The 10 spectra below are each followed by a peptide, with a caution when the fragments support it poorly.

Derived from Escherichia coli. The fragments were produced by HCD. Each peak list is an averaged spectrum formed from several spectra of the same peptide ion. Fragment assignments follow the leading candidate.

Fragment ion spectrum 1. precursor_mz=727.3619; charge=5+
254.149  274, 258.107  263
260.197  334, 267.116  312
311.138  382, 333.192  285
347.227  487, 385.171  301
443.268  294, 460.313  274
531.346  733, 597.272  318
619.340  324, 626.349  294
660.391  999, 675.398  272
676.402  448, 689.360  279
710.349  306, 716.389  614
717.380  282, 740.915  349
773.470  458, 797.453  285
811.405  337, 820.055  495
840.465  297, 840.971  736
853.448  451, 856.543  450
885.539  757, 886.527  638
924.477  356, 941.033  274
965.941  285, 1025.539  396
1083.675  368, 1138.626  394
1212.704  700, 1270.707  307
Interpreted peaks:
260.20 → y2 +LK
347.23 → y3 +S
460.31 → y4 +L
531.35 → y5 +A
660.39 → y6 +E
773.47 → y7 +L
597.27 → b5
710.35 → b6 +I
811.41 → b7 +T
924.48 → b8 +I
820.06 → b20^3
Peptide: NPNRDITIYWGGREEQHLYDLC[Carbamidomethyl]ELEALSLK
Confidence in the match: 90%
Not ruled out: none close
Elemental formula: C160H246N44O51S | Calculated monoisotopic mass: 3631.7729 Da

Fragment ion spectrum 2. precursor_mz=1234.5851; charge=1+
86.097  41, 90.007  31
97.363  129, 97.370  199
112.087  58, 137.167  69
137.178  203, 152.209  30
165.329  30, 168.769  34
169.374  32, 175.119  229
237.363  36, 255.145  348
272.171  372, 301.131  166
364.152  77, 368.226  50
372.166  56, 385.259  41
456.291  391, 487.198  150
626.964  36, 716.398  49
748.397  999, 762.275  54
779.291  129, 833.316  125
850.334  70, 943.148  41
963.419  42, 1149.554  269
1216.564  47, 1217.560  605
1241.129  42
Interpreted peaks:
175.12 → y1 +R
272.17 → y2 +P
385.26 → y3 +L
456.29 → y4 +A
748.40 → y6 +YE
301.13 → b2 +NW
372.17 → b3 +A
487.20 → b4 +D
779.29 → b6 +YE
850.33 → b7 +A
963.42 → b8 +L
762.28 → b6-NH3
833.32 → b7-NH3
1216.56 → precursor-H2O
1217.56 → precursor-NH3
364.15 → int YEA
86.10 → imm. L/I
112.09 → imm. R-NH3
Peptide: NWADYEALPR
Confidence in the match: 99%
Not ruled out: none close
Elemental formula: C56H79N15O17 | Calculated monoisotopic mass: 1233.5778 Da

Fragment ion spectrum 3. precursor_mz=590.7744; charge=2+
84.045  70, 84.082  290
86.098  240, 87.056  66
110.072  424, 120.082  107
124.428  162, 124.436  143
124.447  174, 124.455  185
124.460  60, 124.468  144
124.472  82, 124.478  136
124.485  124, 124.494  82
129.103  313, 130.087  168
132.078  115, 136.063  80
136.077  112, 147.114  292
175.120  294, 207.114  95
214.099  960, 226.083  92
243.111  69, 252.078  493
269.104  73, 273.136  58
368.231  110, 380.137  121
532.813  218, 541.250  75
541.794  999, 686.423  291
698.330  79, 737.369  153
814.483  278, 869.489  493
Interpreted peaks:
147.11 → y1 +K
737.37 → y6
243.11 → b2 +NQ
541.25 → b5 +SNP
129.10 → y1-H2O
130.09 → y1-NH3
226.08 → b2-NH3
87.06 → a1
84.05 → imm. Q-NH3
84.08 → imm. K-NH3
120.08 → imm. F
Peptide: NQSNPTMFNK
Confidence in the match: 90%
Not ruled out: none close
Elemental formula: C49H77N15O17S | Calculated monoisotopic mass: 1179.5343 Da

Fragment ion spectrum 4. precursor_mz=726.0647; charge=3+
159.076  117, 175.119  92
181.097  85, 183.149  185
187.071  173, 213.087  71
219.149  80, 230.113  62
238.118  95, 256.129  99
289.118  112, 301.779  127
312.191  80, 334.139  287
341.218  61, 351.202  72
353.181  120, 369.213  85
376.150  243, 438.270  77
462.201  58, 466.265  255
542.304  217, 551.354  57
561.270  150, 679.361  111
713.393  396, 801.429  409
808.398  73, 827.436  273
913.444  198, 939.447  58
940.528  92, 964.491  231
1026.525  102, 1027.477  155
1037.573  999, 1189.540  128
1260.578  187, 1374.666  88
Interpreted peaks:
175.12 → y1 +R
713.39 → y6
827.44 → y7 +N
940.53 → y8 +L
1037.57 → y9 +P
334.14 → b3 +MTT
462.20 → b4 +Q
561.27 → b5 +V
913.44 → b9
1026.53 → b10 +L
159.08 → int SA
230.11 → int TQ
238.12 → int PSA-H2O
256.13 → int PSA
353.18 → int PPSA
369.21 → int PSAL
438.27 → int LPLN
466.27 → int PPSAL
Peptide: MTTQVPPSALLPLNPEQLAR
Confidence in the match: 99%
Not ruled out: none close
Elemental formula: C96H162N26O29S | Calculated monoisotopic mass: 2175.1722 Da

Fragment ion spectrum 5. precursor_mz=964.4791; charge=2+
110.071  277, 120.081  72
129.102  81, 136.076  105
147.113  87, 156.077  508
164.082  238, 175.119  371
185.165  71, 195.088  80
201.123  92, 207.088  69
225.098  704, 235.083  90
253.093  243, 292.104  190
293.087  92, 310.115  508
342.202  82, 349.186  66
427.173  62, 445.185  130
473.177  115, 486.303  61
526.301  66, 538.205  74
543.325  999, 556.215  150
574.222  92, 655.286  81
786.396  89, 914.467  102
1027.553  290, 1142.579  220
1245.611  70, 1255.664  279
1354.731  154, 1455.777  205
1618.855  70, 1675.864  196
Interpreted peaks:
175.12 → y1 +R
486.30 → y4 +PTI
543.33 → y5 +G
914.47 → y8 +QQD
1027.55 → y9 +I
1255.66 → y11 +LD
1354.73 → y12 +V
1455.78 → y13 +T
1618.86 → y14 +Y
1675.86 → y15 +G
253.09 → b2 +N[Deamidated]H
310.12 → b3 +G
473.18 → b4 +Y
574.22 → b5 +T
526.30 → y5-NH3
235.08 → b2-H2O
292.10 → b3-H2O
293.09 → b3-NH3
556.22 → b5-H2O
655.29 → b6-H2O
225.10 → a2
445.19 → a4
195.09 → int HG
201.12 → int TV
342.20 → int LDI
110.07 → imm. H
136.08 → imm. Y
Peptide: N[Deamidated]HGYTVLDIQQDGPTIR
Confidence in the match: 99%
Not ruled out: none close
Elemental formula: C83H130N24O29 | Calculated monoisotopic mass: 1926.9436 Da

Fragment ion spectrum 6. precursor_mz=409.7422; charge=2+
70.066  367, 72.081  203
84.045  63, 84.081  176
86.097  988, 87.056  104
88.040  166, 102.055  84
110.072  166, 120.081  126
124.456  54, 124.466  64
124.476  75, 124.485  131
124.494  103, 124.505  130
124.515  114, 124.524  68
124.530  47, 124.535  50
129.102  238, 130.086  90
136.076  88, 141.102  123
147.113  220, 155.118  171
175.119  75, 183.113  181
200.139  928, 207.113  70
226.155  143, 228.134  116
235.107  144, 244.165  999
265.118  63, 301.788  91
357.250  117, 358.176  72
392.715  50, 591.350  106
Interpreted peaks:
147.11 → y1 +K
244.17 → y2 +P
357.25 → y3 +L
591.35 → y5 +AY
228.13 → b2 +NI
129.10 → y1-H2O
130.09 → y1-NH3
226.16 → y2-H2O
87.06 → a1
200.14 → a2
207.11 → int AY-CO
235.11 → int AY
70.07 → imm. P
84.08 → imm. K-NH3
86.10 → imm. L/I
136.08 → imm. Y
Peptide: NIAYLPK
Confidence in the match: 98%
Not ruled out: none close
Elemental formula: C39H63N9O10 | Calculated monoisotopic mass: 817.4698 Da

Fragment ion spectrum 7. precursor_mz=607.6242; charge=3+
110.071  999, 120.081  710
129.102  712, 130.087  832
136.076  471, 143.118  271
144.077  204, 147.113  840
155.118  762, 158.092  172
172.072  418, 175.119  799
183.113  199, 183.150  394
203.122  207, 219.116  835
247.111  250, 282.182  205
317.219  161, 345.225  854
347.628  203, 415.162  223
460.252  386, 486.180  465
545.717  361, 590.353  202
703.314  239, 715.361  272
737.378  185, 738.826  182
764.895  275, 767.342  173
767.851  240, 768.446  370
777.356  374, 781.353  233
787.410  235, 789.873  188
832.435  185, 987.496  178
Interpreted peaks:
147.11 → y1 +K
317.22 → y3 +GL
590.35 → y6 +TTA
172.07 → b2 +NG
129.10 → y1-H2O
130.09 → y1-NH3
144.08 → a2
120.08 → imm. F
136.08 → imm. Y
Peptide: NGAGIENYNFITTAGLK with a potassium ion in place of a proton (+37.956 Da); the site is not settled
Confidence in the match: 90%
Not ruled out: none close

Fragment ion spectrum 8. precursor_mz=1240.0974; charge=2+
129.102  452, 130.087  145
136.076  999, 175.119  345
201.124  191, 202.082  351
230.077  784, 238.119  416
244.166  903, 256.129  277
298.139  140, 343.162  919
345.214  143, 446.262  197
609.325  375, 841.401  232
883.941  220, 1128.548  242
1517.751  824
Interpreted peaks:
244.17 → y2 +PK
345.21 → y3 +T
446.26 → y4 +T
609.33 → y5 +Y
1128.55 → y10
883.94 → y16^2
230.08 → b2 +ND
343.16 → b3 +L
129.10 → y1-H2O
130.09 → y1-NH3
202.08 → a2
238.12 → int SPA-H2O
256.13 → int SPA
136.08 → imm. Y
Peptide: NDLN[Deamidated]SPAPLGELESDAFVYTTPK
Confidence in the match: 90%
Not ruled out: none close
Elemental formula: C110H167N25O40 | Calculated monoisotopic mass: 2478.1802 Da

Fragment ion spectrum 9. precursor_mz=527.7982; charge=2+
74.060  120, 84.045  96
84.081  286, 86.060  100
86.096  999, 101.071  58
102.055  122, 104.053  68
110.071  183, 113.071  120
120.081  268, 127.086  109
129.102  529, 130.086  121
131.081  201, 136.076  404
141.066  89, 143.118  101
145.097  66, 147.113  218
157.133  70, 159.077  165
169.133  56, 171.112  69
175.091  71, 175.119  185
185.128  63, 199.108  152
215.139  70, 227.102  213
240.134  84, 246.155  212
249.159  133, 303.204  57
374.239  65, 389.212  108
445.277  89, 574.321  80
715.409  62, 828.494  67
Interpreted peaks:
175.12 → y1 +R
246.16 → y2 +A
715.41 → y6
828.49 → y7 +I
227.10 → b2 +PE
199.11 → a2
84.05 → imm. E-H2O
86.10 → imm. L/I
101.07 → imm. Q
102.06 → imm. E
Peptide: PEIQIIDAR
Confidence in the match: 99%
Not ruled out: none close
Elemental formula: C46H79N13O15 | Calculated monoisotopic mass: 1053.5819 Da

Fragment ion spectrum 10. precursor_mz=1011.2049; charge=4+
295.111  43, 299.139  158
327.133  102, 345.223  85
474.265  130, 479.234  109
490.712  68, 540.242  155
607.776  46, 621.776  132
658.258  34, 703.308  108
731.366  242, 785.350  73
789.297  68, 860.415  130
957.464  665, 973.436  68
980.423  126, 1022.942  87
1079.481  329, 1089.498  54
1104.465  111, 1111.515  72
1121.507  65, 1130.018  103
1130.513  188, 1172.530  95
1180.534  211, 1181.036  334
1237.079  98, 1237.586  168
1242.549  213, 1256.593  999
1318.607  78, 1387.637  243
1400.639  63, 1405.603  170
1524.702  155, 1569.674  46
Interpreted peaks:
345.22 → y3 +GIR
474.27 → y4 +E
731.37 → y7 +GAE
860.42 → y8 +E
957.46 → y9 +P
479.23 → y9^2
1256.59 → y12 +PAM
1387.64 → y13 +M
1524.70 → y14 +H
1130.51 → y20^2
1181.04 → y21^2 +T
1237.59 → y22^2 +I
1400.64 → y24^2 +YY
295.11 → b2 +MY
980.42 → b8
490.71 → b8^2
1079.48 → b9 +V
540.24 → b9^2
1242.55 → b10 +Y
621.78 → b10^2
1405.60 → b11 +Y
703.31 → b11^2
1104.47 → b27^3
1121.51 → y20-H2O^2
1172.53 → y21-NH3^2
299.14 → int YY-CO
327.13 → int YY
Peptide: MYGEKQENVYYYITTLN[Deamidated]ENYHMPAMPEGAEEGIR
Confidence in the match: 50%
Not ruled out: MYGEKQENVYYYITTLNEN[Deamidated]YHMPAMPEGAEEGIR (prob. 40%)